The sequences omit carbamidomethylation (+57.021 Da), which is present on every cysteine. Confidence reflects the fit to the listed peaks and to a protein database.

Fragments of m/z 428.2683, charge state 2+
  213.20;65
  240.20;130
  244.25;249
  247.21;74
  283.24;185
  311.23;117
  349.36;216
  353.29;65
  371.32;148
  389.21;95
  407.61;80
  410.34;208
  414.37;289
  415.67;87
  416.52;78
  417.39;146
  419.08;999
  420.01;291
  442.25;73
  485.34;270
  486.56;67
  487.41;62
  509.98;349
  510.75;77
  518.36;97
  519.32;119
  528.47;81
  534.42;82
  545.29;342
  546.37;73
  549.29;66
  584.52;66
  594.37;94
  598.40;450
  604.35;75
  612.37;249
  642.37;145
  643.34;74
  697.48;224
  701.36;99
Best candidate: ASVIAGIPK (prob. 99%)
Mods: none
Chemical formula: C39H70N10O11
Monoisotopic mass: 854.5226 Da
Precursor mass error: -0.6 ppm
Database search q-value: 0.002
Protein match: NADH dehydrogenase (Ubiquinone) complex I, assembly factor 6 (A0A8W8KC76)
Species: Magallana gigas
Neutral mass: 854.522 Da
Specificity: one end was not made by the enzyme
Order not shown by the fragments: A1-S2, G6-I7, P8-K9
Peak annotations: prec-H2O++ at 419.08, y6 at 598.40, y4 at 414.37, y5 at 485.34, y2 at 244.25, b7 at 612.37, y7 at 697.48, y7++ at 349.36, b4 at 371.32, b3-H2O at 240.20, b7-H2O at 594.37, b5 at 442.25, b4-H2O at 353.29

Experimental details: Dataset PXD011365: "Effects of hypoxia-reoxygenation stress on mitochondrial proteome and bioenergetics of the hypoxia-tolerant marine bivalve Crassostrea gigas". The sample was obtained from Magallana gigas. Sample conditions: material: gill mitochondria; extract: phosphoprotein-enriched mitochondrial proteins. Proteins were digested with trypsin. Ions fragmented via CID. Low-resolution MS/MS; allow 0.5 m/z on fragment masses.